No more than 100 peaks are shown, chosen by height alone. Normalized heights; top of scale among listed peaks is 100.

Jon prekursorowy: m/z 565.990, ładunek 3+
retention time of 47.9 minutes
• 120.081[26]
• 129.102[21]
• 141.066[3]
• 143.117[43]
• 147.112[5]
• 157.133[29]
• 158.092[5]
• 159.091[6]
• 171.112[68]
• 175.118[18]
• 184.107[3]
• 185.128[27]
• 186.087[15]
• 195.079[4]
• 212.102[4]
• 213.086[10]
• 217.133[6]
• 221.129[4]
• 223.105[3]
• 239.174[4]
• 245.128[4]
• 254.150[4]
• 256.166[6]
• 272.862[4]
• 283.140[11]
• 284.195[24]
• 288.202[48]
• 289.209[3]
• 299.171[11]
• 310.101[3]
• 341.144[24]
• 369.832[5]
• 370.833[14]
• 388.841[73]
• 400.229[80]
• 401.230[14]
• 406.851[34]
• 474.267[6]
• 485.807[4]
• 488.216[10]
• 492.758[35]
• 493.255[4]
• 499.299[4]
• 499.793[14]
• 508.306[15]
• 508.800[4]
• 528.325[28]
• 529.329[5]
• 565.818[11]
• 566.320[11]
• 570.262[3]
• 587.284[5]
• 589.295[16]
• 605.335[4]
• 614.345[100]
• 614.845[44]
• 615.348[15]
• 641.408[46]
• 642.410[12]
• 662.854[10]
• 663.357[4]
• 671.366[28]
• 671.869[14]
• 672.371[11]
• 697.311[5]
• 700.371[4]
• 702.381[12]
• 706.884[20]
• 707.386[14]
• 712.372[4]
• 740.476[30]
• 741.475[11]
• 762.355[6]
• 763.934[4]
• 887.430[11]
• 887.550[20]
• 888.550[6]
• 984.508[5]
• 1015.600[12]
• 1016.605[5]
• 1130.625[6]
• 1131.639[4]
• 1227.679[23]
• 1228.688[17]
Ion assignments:
- y1 +R, 175.118
- y3 +PQ, 400.229
- y4 +K, 528.325
- y5 +L, 641.408
- y6 +V, 740.476
- y7 +F, 887.550
- y8 +Q, 1015.600
- y8^2, 508.306
- y9 +D, 1130.625
- y10 +P, 1227.679
- y10^2, 614.345
- y11^2 +N, 671.366
- y12^2 +A, 706.884
- b2 +VA, 171.112
- b3 +L, 284.195
- y1-NH3, 158.092
- y8-NH3^2, 499.793
- y10-H2O^2, 605.335
- y11-NH3^2, 662.854
- a2, 143.117
- int(AL-CO), 157.133
- int(NP-CO), 184.107
- int(AL), 185.128
- int(AN), 186.087
- int(NP), 212.102
- int(PD), 213.086
- int(ALA), 256.166
- int(ANP), 283.140
- int(LAN), 299.171
- int(PDQ), 341.144
- int(PDQF), 488.216
- int(PDQFV), 587.284
- imm F, 120.081
- y3+i, 401.230
- y4+i, 529.329
- y10^2+i, 614.845
- y10^2+2i, 615.348
- y5+i, 642.410
- y11-NH3^2+i, 663.357
- y11^2+i, 671.869
- y11^2+2i, 672.371
- y12^2+i, 707.386
- y6+i, 741.475
- y7+i, 888.550
- y8+i, 1016.605
- y10+i, 1228.688
Peptide: VALANPDQFVLKPQR
Assignment confidence: very high, 99%
Next best: -
Chemical formula: C77H126N22O21
Calculated monoisotopic mass: 1694.9468 Da
Matched intensity: 70%
Cleavages seen: 12 of 14
Order not shown by the fragments: V1-A2, P13-Q14

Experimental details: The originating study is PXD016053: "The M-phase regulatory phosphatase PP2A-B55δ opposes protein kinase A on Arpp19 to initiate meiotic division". The sample comes from Xenopus laevis. Digested with trypsin. The instrument used was Q Exactive Plus.